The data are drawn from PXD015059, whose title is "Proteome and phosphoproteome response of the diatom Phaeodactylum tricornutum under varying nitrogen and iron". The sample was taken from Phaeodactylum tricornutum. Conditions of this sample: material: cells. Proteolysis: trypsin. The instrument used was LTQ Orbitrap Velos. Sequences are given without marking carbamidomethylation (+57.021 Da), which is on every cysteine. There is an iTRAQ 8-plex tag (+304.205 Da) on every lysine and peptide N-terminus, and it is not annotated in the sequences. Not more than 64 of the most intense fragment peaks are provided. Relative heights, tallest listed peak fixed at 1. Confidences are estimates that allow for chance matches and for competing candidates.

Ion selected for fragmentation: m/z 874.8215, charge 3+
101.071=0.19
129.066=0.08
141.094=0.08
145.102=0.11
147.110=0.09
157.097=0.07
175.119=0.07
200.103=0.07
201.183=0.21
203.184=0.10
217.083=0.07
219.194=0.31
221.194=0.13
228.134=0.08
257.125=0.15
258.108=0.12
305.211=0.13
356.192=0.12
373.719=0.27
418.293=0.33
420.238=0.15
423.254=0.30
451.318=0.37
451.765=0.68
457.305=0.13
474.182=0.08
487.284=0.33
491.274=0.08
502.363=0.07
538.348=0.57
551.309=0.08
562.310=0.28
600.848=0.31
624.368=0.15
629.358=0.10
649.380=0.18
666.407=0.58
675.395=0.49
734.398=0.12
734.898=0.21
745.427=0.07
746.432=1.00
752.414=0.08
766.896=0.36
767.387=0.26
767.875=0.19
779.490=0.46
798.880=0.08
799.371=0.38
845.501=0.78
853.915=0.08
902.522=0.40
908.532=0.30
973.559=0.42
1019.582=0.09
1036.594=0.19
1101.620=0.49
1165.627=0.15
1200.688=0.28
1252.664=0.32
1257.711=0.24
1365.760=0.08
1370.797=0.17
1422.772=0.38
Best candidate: DAALAVGAQVGLSEQEIQSK - 0.99
Mods: only the fixed ones | Monoisotopic mass: 2621.4486 Da | Mass error: -2.2 ppm | Explained intensity: 63% | Cleavages seen: 19 of 19 | Residues the ladder does not order: none
Fragment assignments:
101.071=0.19 [imm. Q]
129.066=0.08 [internal GA]
141.094=0.08 [?]
145.102=0.11 [?]
147.110=0.09 [?]
157.097=0.07 [internal VG]
175.119=0.07 [?]
200.103=0.07 [internal AQ]
201.183=0.21 [?]
203.184=0.10 [?]
217.083=0.07 [internal SE]
219.194=0.31 [?]
221.194=0.13 [?]
228.134=0.08 [internal QV]
257.125=0.15 [internal GAQ]
258.108=0.12 [internal EQ]
305.211=0.13 [tag ion]
356.192=0.12 [internal VGAQ]
373.719=0.27 [?]
418.293=0.33 [?]
420.238=0.15 [b1]
423.254=0.30 [?]
451.318=0.37 [y1]
451.765=0.68 [?]
457.305=0.13 [?]
474.182=0.08 [internal SEQE]
487.284=0.33 [?]
491.274=0.08 [b2]
502.363=0.07 [?]
538.348=0.57 [y2]
551.309=0.08 [?]
562.310=0.28 [b3]
600.848=0.31 [?]
624.368=0.15 [?]
629.358=0.10 [?]
649.380=0.18 [y3-NH3]
666.407=0.58 [y3]
675.395=0.49 [b4]
734.398=0.12 [?]
734.898=0.21 [?]
745.427=0.07 [?]
746.432=1.00 [b5]
752.414=0.08 [y11-H2O²⁺]
766.896=0.36 [?]
767.387=0.26 [?]
767.875=0.19 [?]
779.490=0.46 [y4]
798.880=0.08 [?]
799.371=0.38 [?]
845.501=0.78 [b6]
853.915=0.08 [?]
902.522=0.40 [b7]
908.532=0.30 [y5]
973.559=0.42 [b8]
1019.582=0.09 [?]
1036.594=0.19 [y6]
1101.620=0.49 [b9]
1165.627=0.15 [y7]
1200.688=0.28 [b10]
1252.664=0.32 [y8]
1257.711=0.24 [b11]
1365.760=0.08 [y9]
1370.797=0.17 [b12]
1422.772=0.38 [y10]